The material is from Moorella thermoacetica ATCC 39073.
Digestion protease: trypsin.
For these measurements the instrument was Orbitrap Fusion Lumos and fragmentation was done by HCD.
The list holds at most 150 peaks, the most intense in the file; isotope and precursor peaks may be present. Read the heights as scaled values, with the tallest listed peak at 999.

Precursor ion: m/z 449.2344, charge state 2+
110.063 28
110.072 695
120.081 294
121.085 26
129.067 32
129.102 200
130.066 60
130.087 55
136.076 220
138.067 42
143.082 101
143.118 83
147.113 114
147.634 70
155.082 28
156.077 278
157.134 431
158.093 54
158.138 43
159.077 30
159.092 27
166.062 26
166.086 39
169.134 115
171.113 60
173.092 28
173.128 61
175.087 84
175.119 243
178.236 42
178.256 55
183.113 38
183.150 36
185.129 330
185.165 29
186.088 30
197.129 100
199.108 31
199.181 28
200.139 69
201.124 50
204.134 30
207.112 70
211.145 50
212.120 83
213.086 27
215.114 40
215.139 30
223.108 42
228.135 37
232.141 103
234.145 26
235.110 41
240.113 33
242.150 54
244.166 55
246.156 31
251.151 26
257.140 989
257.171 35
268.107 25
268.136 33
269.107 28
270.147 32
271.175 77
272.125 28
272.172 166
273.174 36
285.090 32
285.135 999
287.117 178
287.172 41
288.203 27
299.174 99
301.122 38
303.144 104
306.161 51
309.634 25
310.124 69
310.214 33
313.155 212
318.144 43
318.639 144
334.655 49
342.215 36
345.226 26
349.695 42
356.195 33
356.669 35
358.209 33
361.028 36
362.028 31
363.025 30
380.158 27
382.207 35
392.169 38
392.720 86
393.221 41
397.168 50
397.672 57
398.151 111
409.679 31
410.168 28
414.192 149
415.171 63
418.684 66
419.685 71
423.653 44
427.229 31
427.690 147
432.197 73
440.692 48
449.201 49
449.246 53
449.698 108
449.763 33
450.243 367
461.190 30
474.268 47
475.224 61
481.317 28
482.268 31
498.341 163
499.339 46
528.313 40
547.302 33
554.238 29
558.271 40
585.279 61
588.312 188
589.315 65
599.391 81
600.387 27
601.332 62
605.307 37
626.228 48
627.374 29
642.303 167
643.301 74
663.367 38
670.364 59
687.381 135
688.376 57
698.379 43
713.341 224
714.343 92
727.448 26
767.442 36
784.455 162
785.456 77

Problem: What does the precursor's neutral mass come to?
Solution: 896.454 Da = 2 × (m/z − 1.00728).

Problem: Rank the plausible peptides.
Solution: LAAGGIQMH (prob. 99%)

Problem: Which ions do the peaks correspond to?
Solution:
110.072: Imm-H
138.067: y1-H2O
156.077: y1
157.134: a2
158.138: a2 13C
185.129: b2
186.088: int AGG
228.135: int GGI
269.107: y2-H2O
287.117: y2
299.174: int GIQ
356.195: int GGIQ
397.168: y3-H2O
398.151: y3-NH3
415.171: y3
585.279: y5
642.303: y6
713.341: y7
714.343: y7 13C

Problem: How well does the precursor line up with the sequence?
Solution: +0.5 ppm, based on a calculated m/z of 449.2342.

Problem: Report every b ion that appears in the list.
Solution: b2.